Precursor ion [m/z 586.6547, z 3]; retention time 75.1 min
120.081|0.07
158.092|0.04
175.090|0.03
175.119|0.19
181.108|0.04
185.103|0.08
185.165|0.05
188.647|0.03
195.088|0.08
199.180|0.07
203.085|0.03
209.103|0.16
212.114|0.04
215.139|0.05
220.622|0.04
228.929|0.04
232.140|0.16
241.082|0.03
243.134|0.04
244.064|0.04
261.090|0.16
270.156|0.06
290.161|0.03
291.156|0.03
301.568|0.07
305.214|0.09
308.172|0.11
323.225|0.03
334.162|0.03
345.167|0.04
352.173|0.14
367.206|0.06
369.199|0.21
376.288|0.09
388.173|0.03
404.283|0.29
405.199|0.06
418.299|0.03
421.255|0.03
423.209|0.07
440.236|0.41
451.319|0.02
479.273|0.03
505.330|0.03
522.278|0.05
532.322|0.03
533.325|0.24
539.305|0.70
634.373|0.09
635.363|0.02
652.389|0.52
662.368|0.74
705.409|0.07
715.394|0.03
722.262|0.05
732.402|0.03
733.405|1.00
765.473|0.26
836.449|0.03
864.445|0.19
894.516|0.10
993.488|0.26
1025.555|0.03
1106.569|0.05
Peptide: [TMTpro]-VEEAMELIVAHGR
ID confidence: firm, 99%
Matched intensity: 88%; Observed mass: 1756.942 Da; Order taken from the database: none
Fragment ions:
- y1, 175.119
- y2, 232.140
- y3, 369.199
- y3++, 185.103
- y4, 440.236
- y4++, 220.622
- y5, 539.305
- y5++, 270.156
- y6, 652.389
- y7, 765.473
- y8, 894.516
- y9, 1025.555
- b1, 404.283
- b2, 533.325
- b3, 662.368
- b4, 733.405
- b5, 864.445
- b6, 993.488
- b7, 1106.569
- y1-NH3, 158.092
- y3-NH3, 352.173
- y4-NH3, 423.209
- y5-NH3, 522.278
- y6-NH3, 635.363
- b4-H2O, 715.394
- a1, 376.288
- a2, 505.330
- a3, 634.373
- a4, 705.409
- a5, 836.449
- int(AM-CO), 175.090
- int(AH-CO), 181.108
- int(HG), 195.088
- int(AM), 203.085
- int(AH), 209.103
- int(EL-CO), 215.139
- int(EL), 243.134
- int(ME), 261.090
- int(VAH), 308.172
- int(IVAH), 421.255
- tag ion, 305.214

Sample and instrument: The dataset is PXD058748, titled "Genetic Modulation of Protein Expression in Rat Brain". The specimen is from Rattus norvegicus. Whole brain lysed in urea, Lys-C and trypsin digestion, 11-plex or 16-plex TMT labelling, offline basic reversed-phase fractionation, acidic LC-MS/MS on Orbitrap Fusion. The sample: material: whole brain. Protein cleavage by trypsin. Note that the data were acquired on Orbitrap Fusion with HCD fragmentation.